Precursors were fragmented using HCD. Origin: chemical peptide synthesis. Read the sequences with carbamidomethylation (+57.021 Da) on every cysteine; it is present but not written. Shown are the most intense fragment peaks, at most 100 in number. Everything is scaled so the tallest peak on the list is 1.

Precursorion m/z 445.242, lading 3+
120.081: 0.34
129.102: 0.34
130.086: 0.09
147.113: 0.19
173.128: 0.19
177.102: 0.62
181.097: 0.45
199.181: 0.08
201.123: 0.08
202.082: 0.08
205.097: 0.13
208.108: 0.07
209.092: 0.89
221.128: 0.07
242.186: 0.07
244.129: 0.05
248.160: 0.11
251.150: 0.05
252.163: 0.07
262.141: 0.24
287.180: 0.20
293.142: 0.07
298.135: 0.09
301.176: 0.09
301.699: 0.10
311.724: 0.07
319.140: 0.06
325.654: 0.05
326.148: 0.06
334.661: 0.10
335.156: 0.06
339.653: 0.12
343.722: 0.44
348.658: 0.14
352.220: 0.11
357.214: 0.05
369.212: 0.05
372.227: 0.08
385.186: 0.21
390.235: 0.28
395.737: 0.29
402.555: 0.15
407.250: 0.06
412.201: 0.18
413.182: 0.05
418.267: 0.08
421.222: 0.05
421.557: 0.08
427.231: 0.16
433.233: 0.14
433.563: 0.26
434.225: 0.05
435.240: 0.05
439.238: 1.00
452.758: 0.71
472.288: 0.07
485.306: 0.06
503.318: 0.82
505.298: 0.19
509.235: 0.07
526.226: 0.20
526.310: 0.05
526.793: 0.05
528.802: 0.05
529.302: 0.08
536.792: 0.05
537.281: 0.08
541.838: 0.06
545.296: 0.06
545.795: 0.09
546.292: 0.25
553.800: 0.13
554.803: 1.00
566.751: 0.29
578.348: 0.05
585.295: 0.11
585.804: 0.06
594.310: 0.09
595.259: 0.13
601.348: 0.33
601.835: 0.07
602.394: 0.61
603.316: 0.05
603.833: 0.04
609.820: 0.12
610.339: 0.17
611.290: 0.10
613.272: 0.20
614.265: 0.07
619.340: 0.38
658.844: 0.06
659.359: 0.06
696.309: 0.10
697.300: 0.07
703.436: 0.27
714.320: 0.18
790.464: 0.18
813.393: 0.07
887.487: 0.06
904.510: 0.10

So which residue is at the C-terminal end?
K = lysine.

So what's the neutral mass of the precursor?
Subtract 1.00728 from the m/z and multiply the result by 3: 1332.704 Da.

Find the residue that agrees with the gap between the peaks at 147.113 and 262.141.
That is a gap of 115.028, so it matches aspartate (D) (residue mass 115.027).

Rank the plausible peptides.
QPGFNSTVLKDK [confident]

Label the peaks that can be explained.
147.113 → y1
262.141 → y2
390.235 → y3
503.318 → y4
252.163 → y4++
301.699 → y5++
703.436 → y6
352.220 → y6++
790.464 → y7
395.737 → y7++
904.510 → y8
452.758 → y8++
554.803 → y10++
402.555 → y11+++
536.792 → b10++
594.310 → b11++
129.102 → y1-H2O
130.086 → y1-NH3
244.129 → y2-H2O
372.227 → y3-H2O
485.306 → y4-H2O
887.487 → y8-NH3
545.795 → y10-H2O++
546.292 → y10-NH3++
208.108 → b2-H2O
209.092 → b2-NH3
412.201 → b4-H2O
413.182 → b4-NH3
613.272 → b6-H2O
714.320 → b7-H2O
813.393 → b8-H2O
585.295 → b11-H2O++
439.238 → precursor-H2O+++
173.128 → internal TV-CO
177.102 → internal GF-CO
201.123 → internal TV
202.082 → internal NS
205.097 → internal GF
242.186 → internal LK
319.140 → internal GFN
357.214 → internal LKD
120.081 → imm(F)